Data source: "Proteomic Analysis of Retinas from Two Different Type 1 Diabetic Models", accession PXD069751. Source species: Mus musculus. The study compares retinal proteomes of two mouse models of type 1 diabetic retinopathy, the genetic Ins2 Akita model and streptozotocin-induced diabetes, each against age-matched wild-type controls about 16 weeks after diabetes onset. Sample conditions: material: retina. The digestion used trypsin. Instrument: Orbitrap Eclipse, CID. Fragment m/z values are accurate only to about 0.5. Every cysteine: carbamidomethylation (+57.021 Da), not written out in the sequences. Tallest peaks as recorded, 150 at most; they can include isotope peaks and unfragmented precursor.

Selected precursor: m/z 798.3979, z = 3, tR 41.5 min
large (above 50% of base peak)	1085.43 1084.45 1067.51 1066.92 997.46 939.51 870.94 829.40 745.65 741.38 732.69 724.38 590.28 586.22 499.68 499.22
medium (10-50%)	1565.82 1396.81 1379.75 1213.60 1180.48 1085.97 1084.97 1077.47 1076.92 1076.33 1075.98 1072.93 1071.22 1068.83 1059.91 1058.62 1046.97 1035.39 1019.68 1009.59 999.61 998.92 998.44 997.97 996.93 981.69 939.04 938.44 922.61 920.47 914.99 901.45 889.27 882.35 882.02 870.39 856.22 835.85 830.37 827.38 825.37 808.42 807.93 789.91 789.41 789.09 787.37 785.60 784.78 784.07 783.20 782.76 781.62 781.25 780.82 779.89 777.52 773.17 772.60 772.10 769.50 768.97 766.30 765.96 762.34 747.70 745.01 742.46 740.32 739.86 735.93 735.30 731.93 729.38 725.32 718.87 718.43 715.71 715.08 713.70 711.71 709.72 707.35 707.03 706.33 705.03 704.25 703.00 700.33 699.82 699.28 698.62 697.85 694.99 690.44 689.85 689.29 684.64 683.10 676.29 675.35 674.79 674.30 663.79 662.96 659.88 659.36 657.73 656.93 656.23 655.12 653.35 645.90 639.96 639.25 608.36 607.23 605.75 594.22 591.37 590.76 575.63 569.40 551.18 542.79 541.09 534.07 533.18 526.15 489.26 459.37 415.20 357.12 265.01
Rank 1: IQNDGPVTIELESPAPGAASSDPK
Chance of being right: 99%
Modified residues: none | Chemical formula: C102H165N27O39 | Monoisotopic mass: 2392.1758 Da | Explained intensity: 24% | Cleavages seen: 13 of 23 | Organism: Mus musculus
Fragment assignments: y(5) = 533.18, y(12)++ = 542.79, b(6)-H2O or y(13)++ = 607.23, y(14)++ = 663.79, y(7) = 675.35, y(7) isotope = 676.29, b(13)++ = 699.28, b(7)-H2O = 706.33, b(7) = 724.38, b(7) isotope = 725.32, b(14)++ = 747.70, b(15)++ = 783.20, y(16)++ = 784.78, b(8)-NH3 = 808.42, b(8) = 825.37, y(9) = 829.40, y(9) isotope = 830.37, y(17)++ = 835.85, b(9)-H2O = 920.47, b(9) = 938.44, y(11) = 997.46, y(21)++ = 1019.68, b(10) = 1067.51, y(22)++ = 1076.92, y(12) = 1084.45, y(13) = 1213.60